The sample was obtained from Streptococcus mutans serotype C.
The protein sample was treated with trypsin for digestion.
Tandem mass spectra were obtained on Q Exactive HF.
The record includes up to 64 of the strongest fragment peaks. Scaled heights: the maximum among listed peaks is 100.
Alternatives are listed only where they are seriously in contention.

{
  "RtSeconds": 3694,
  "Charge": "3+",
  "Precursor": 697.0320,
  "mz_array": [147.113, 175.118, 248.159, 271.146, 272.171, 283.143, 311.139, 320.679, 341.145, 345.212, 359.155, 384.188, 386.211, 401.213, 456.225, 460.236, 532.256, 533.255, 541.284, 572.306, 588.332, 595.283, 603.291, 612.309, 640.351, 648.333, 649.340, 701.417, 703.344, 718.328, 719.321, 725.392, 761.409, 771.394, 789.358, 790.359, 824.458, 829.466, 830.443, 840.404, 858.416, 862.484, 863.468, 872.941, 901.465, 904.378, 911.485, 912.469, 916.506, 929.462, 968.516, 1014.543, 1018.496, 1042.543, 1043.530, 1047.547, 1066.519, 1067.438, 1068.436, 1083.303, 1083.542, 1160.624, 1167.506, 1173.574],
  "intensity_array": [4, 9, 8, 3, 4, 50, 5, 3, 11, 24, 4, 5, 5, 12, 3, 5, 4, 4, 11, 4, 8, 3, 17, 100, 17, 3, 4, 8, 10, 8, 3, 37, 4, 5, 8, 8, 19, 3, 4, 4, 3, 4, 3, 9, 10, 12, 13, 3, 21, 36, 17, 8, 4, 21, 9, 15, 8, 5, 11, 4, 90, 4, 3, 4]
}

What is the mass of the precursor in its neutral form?
Multiplying (m/z − 1.00728) by 3 gives a neutral mass of 2088.074 Da.

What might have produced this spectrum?
1. RQQQVMSAIMSQIKDPTK | 99%

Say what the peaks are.
y1 at 147.113, y2 at 248.159, b4++ at 271.146, b5++ at 320.679, y3 at 345.212, b8-H2O++ at 456.225, y4 at 460.236, b4 at 541.284, y10-NH3++ at 572.306, y5 at 588.332, b5 at 640.351, y6 at 701.417, b6 at 771.394, y7 at 829.466, b7-H2O at 840.404, b7 at 858.416, b15++ at 872.941, a8 at 901.465, b16-H2O++ at 912.469, y8 at 916.506, b8 at 929.462, a9 at 1014.543, b9 at 1042.543, y9 at 1047.547, y10 at 1160.624, b10 at 1173.574
Apparently also in the isolation window: YFDGSVIPENPR [z=2] - y1 at 175.118, y2 at 272.171, b2 at 311.139, y3 at 386.211, y5 at 612.309, y6 at 725.392, y7 at 824.458, y8 at 911.485, y9 at 968.516, y10 at 1083.542